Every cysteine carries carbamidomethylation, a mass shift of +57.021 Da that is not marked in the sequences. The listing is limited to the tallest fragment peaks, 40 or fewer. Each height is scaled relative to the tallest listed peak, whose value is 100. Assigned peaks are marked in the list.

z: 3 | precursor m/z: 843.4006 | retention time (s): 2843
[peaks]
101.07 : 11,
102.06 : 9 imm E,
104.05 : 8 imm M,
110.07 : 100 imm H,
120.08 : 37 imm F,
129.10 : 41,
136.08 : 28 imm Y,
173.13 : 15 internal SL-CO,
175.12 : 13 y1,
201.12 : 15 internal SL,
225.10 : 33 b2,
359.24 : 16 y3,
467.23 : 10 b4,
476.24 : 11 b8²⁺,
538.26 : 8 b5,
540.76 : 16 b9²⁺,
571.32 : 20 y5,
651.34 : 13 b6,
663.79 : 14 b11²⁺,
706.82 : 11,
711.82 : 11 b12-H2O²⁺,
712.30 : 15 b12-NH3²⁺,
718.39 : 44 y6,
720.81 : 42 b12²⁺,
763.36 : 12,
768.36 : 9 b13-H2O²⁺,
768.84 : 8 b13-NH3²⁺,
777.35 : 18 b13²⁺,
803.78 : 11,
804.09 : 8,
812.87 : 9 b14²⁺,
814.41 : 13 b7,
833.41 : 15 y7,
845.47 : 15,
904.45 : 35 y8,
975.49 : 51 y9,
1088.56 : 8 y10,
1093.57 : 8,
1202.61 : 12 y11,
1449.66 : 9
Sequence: HSLEAIYHEMDNIAADFPDLAR
Match confidence: 99%
Theoretical neutral mass: 2527.1802 Da; Mass error: -0.1 ppm; Explained intensity: 84%; Cleavages seen: 16 of 21; Source protein: Carboxypeptidase A4 (CPA4, Q9UI42); Position in protein: 124-145; Organism: Homo sapiens; Observed mass: 2527.180 Da; Order taken from the database: H1-S2, L3-E4, M10-D11, P18-D19, L20-A21

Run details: The sample derives from Homo sapiens. Frag. method: HCD.